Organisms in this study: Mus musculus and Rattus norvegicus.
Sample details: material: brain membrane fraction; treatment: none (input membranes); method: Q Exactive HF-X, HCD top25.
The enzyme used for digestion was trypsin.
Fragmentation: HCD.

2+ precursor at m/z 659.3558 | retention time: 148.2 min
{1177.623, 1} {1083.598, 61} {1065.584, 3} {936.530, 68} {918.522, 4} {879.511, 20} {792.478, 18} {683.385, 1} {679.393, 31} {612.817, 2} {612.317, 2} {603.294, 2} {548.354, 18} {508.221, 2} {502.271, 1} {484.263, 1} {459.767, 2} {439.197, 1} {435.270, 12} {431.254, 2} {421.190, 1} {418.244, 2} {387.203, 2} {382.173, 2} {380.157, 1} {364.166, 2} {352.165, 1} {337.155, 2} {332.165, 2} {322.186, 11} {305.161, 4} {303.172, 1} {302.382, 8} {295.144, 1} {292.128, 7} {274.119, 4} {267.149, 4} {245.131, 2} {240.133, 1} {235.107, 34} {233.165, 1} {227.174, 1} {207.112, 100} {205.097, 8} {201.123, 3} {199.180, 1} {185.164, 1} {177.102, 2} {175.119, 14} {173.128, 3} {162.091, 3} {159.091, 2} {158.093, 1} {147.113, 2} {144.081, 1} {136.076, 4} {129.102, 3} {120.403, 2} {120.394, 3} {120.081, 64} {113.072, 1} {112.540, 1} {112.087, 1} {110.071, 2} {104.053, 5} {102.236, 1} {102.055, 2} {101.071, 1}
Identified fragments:
175.119 → y1
322.186 → y2
435.270 → y3
548.354 → y4
679.393 → y5
792.478 → y6
879.511 → y7
936.530 → y8
1083.598 → y9
235.107 → b2
382.173 → b3
439.197 → b4
158.093 → y1-NH3
305.161 → y2-NH3
418.244 → y3-NH3
431.254 → y7-H2O++
918.522 → y8-H2O
459.767 → y8-H2O++
1065.584 → y9-H2O
364.166 → b3-H2O
421.190 → b4-H2O
508.221 → b5-H2O
207.112 → a2
173.128 → int SL-CO
177.102 → int FG-CO
199.180 → int LL-CO
201.123 → int SL
205.097 → int FG
227.174 → int LL
245.131 → int LM
267.149 → int FF-CO
274.119 → int FGS-H2O
292.128 → int FGS
295.144 → int FF
332.165 → int SLM
352.165 → int FFG
104.053 → Imm-M
112.087 → Imm-R-NH3
120.081 → Imm-F
Best match: SFFGSLMLLFR
Confidence: confident
Next best: none close
Mods: none; Error: +1.5 ppm; Bonds covered: 9 of 10; Stretches of unproven order: S1-F2